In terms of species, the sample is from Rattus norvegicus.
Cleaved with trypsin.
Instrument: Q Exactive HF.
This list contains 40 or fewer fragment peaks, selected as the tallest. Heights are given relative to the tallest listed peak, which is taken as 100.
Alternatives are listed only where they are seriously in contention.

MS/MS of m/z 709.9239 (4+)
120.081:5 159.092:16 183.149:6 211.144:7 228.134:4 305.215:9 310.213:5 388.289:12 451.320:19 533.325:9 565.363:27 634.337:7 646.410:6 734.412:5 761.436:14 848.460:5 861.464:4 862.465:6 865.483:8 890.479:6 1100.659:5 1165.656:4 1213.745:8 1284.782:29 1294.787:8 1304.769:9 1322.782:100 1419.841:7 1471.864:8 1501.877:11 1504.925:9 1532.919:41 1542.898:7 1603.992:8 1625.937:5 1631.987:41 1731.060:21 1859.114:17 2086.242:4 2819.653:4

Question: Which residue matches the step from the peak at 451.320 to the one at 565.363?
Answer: Spacing 114.043 -> asparagine (N), residue mass 114.043.

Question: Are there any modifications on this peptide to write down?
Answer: Modified: yes (a TMTpro tag on the N-terminus, a TMTpro tag on K6 and a TMTpro tag on K16).

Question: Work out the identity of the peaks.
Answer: y1 +K[TMTpro] at 451.320, y2 +N at 565.363, y4 +NW at 865.483, y8 at 1304.769, b2 +[TMTpro]-LD at 533.325, b3 +I at 646.410, b4 +D at 761.436, b5 +E at 890.479, b6 +K[TMTpro] at 1322.782, b7 +P at 1419.841, b8 +L at 1532.919, b9 +V at 1631.987, b10 +V at 1731.060, b11 +Q at 1859.114, b13 +LN at 2086.242, y3-17 at 734.412, y4-17 at 848.460, a6 at 1294.787, a8 at 1504.925, a9 at 1603.992, PL-28 internal at 183.149, PL internal at 211.144, VQ internal at 228.134, PLV internal at 310.213, W immonium at 159.092, cleaved tag at 305.215

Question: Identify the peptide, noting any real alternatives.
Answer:
#1 [TMTpro]-LDIDEK[TMTpro]PLVVQLNWNK[TMTpro] (secure)

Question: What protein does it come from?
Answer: Afadin (Afdn, O35889), residues 104 to 119; number of other genes with the same peptide: 1.

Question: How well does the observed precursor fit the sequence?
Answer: The mass error is -0.5 ppm, as the calculated m/z is 709.9243.